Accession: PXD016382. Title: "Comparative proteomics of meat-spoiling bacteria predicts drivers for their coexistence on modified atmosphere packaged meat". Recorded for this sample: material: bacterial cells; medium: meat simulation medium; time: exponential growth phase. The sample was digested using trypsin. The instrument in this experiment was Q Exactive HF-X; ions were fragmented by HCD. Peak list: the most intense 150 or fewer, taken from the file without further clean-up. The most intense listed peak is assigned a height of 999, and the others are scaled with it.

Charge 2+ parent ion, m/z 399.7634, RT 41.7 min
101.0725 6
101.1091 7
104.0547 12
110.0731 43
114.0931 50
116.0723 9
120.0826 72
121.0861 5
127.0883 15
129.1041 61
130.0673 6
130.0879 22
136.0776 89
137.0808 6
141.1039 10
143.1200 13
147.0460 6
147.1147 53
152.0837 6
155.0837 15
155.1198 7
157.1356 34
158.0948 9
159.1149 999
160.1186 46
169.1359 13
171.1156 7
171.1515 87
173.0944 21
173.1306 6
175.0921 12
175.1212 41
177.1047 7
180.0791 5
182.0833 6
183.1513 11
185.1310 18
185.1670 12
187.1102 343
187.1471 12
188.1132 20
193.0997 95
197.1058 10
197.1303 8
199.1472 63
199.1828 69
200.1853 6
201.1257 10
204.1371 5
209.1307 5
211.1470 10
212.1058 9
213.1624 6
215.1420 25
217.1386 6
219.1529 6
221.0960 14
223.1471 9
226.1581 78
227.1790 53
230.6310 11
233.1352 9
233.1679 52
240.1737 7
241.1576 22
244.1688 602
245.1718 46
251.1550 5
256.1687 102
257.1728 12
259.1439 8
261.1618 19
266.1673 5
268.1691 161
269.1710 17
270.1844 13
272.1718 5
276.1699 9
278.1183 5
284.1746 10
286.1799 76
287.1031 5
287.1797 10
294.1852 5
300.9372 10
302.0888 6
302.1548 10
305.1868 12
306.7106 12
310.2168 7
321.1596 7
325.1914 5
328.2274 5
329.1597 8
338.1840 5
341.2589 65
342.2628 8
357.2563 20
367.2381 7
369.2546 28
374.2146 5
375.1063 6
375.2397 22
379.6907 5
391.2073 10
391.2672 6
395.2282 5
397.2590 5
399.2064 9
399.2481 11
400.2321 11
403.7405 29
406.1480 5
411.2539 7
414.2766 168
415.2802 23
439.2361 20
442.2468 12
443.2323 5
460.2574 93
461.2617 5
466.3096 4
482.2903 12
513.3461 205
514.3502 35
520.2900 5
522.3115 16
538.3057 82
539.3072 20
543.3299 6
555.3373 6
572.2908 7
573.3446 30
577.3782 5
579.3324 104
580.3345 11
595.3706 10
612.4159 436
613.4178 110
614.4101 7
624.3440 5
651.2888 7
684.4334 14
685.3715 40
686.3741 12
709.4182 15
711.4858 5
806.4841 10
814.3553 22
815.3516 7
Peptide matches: {"SVVVGLPK": "99%"}
Modified residues: none | Monoisotopic mass: 797.5011 Da | Mass error: +14.0 ppm | Matched intensity: 67% | Measured neutral mass: 797.512 Da
Fragment matches: 101.1091: immonium K; 129.1041: y1-H2O; 130.0879: y1-NH3; 143.1200: int. GL-CO; 147.1147: y1; 159.1149: a2; 160.1186: a2 M+1; 171.1156: int. GL; 171.1515: int. VV-CO; 183.1513: int. LP-CO; 187.1102: b2; 188.1132: b2 M+1; 199.1472: int. VV; 211.1470: int. LP; 226.1581: y2-H2O; 244.1688: y2; 245.1718: y2 M+1; 256.1687: int. VVG; 257.1728: int. VVG M+1; 268.1691: b3-H2O; 269.1710: b3-H2O M+1; 270.1844: int. VGL; 286.1799: b3; 306.7106: y6^2+; 357.2563: y3; 367.2381: b4-H2O; 369.2546: int. VVGL; 414.2766: y4; 415.2802: y4 M+1; 513.3461: y5; 514.3502: y5 M+1; 612.4159: y6; 613.4178: y6 M+1; 711.4858: y7
Further peaks fit a co-eluting peptide: GYGFVTR (2+), giving 175.1212: y1; 221.0960: b2; 276.1699: y2; 278.1183: b3; 375.2397: y3; 522.3115: y4; 579.3324: y5